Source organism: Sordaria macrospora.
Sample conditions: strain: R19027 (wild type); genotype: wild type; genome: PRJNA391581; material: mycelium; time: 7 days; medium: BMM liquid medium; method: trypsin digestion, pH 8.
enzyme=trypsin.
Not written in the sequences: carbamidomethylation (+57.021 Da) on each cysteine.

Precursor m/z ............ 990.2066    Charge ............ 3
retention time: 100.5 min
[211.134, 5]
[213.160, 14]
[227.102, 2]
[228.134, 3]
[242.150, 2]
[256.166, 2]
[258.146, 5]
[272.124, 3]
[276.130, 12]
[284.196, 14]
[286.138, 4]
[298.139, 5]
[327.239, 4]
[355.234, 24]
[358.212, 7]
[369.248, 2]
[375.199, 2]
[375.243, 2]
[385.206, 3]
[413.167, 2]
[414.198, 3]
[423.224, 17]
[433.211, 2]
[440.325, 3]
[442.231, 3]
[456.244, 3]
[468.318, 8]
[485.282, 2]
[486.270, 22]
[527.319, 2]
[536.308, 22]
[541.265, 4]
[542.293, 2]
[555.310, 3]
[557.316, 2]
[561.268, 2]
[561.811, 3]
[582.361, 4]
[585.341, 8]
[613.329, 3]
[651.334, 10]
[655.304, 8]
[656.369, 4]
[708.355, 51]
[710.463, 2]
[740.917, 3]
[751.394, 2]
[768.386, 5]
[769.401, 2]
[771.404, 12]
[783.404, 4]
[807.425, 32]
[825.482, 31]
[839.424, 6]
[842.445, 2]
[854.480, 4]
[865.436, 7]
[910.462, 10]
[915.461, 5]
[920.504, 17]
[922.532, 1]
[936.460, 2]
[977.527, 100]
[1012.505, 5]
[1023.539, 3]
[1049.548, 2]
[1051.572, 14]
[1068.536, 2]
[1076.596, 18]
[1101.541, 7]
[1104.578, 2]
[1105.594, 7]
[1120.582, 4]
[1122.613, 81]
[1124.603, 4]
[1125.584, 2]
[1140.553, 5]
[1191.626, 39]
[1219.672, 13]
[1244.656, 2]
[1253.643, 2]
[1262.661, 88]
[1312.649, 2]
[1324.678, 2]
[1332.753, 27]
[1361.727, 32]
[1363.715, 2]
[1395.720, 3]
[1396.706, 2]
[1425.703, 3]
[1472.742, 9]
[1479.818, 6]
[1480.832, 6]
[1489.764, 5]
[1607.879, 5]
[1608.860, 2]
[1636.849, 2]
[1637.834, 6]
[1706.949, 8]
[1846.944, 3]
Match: VIAAINKDPEAPIFQVADVGLVGDLFEK, 0.99
Mods: none
Formula: C137H218N32O41
Mass error: +0.8 ppm
Bonds covered: 23 of 27
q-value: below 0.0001
Source protein: Probable electron transfer flavoprotein subunit alpha (SMACR_01843, A0A8S9A3W1)
Position in protein: 311-338
Measured neutral mass: 2967.598 Da
Residues whose order the peaks leave open: V1-I2, K7-D8, F26-K28
Fragment matches:
213.160,b_2
227.102,PE internal
228.134,IN internal
256.166,IAA internal
258.146,y_2-H2O
272.124,DVG internal
284.196,b_3
286.138,VAD internal
298.139,PEA internal
327.239,a_4
355.234,b_4
358.212,PIF internal
369.248,IAAI internal
375.199,FQV internal
385.206,VADV internal
413.167,DPEA internal
414.198,QVAD internal
423.224,y_3
433.211,GDLF internal
440.325,a_5
468.318,b_5
486.270,PIFQ internal
536.308,y_4
561.811,b_11++
582.361,b_6
585.341,PIFQV internal
651.334,y_5
708.355,y_6
807.425,y_7
825.482,b_8
920.504,y_8
922.532,b_9
977.527,y_9
1051.572,b_10
1076.596,y_10
1105.594,b_11-NH3
1122.613,b_11
1191.626,y_11
1219.672,b_12
1244.656,y_12-H2O
1262.661,y_12
1332.753,b_13
1361.727,y_13
1479.818,b_14
1480.832,b_14 M+1
1607.879,b_15
1636.849,y_15
1706.949,b_16